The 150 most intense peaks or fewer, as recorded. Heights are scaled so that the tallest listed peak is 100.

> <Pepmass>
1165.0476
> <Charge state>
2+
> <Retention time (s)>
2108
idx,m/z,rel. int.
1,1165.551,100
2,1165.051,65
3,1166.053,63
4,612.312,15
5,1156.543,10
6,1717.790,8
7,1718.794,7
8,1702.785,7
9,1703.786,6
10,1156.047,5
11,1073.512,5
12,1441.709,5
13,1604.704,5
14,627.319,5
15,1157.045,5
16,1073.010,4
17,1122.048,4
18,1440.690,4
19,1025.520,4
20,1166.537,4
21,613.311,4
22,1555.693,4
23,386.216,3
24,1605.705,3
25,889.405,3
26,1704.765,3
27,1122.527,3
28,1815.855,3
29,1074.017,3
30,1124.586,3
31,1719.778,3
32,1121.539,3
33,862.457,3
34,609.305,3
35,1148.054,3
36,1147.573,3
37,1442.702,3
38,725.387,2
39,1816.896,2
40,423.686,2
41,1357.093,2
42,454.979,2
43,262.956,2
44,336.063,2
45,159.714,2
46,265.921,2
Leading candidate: SPPTMIFDSNDVYHLPEPNR (very strong)
PTMs: none
Elemental formula: C103H153N27O33S
Calculated mass: 2328.0845 Da
Precursor error: -1.6 ppm
Explained intensity: 89%
Bond coverage: 11 of 19
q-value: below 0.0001
Neutral mass: 2328.081 Da
Assignments: [(386.216, "y3"), (609.305, "b6-H2O"), (612.312, "y5"), (613.311, "y5 isotope"), (627.319, "b6"), (725.387, "y6"), (862.457, "y7"), (889.405, "b8"), (1025.520, "y8"), (1073.010, "y18++"), (1073.512, "y18++ isotope"), (1074.017, "y18++ 2nd isotope"), (1121.539, "y19++"), (1122.048, "y19++ isotope"), (1124.586, "y9"), (1156.047, "precursor-H2O++"), (1156.543, "precursor-NH3++"), (1157.045, "precursor-NH3++ isotope"), (1165.051, "precursor++"), (1165.551, "precursor++ isotope"), (1166.053, "precursor++ 2nd isotope"), (1440.690, "y12"), (1604.704, "b14"), (1605.705, "b14 isotope"), (1702.785, "y14"), (1703.786, "y14 isotope"), (1717.790, "b15"), (1718.794, "b15 isotope"), (1815.855, "y15")]

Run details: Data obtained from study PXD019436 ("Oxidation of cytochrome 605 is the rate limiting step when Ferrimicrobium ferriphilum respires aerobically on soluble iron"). The material is from Ferrimicrobium acidiphilum DSM 19497. Conditions of this sample: strain: DSM 19497; material: cells. The protease here was trypsin. Mass spectrometer: Orbitrap Fusion. Fragmentation method: HCD.